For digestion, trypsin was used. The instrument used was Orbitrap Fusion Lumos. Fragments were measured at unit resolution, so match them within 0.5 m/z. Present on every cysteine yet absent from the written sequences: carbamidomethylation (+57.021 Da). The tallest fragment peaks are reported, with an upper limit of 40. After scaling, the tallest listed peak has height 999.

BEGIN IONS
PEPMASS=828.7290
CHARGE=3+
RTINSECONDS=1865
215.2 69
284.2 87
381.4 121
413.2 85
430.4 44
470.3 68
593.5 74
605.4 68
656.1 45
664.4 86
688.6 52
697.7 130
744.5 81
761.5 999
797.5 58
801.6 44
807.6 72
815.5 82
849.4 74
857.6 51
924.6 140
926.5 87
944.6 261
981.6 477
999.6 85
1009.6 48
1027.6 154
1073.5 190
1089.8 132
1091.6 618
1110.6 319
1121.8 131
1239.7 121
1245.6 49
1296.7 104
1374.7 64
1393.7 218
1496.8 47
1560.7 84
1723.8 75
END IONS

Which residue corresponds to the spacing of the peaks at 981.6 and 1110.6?
Here the gap is 129.0, a match for glutamate (E) with its residue mass of 129.0.

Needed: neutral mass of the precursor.
Evaluating 3 × (m/z − 1.00728) gives 2483.165 Da.

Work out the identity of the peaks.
{"430.4": "y_4", "593.5": "y_5", "664.4": "y_6", "761.5": "y_7", "381.4": "y_7++", "924.6": "y_8", "981.6": "y_9", "1110.6": "y_10", "1239.7": "y_11", "1296.7": "y_12", "1393.7": "y_13", "697.7": "y_13++", "1121.8": "y_20++", "815.5": "b_7", "944.6": "b_8", "1091.6": "b_9", "1245.6": "b_11", "1374.7": "b_12", "1560.7": "b_14", "1723.8": "b_15", "413.2": "y_4-NH3", "744.5": "y_7-NH3", "688.6": "y_13-H2O++", "797.5": "b_7-H2O", "926.5": "b_8-H2O", "1073.5": "b_9-H2O", "215.2": "a_2"}

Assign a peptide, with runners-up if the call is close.
EISSRLEEM[Oxidation]PGEEGYPAYLAAR
Estimated probability: 0.99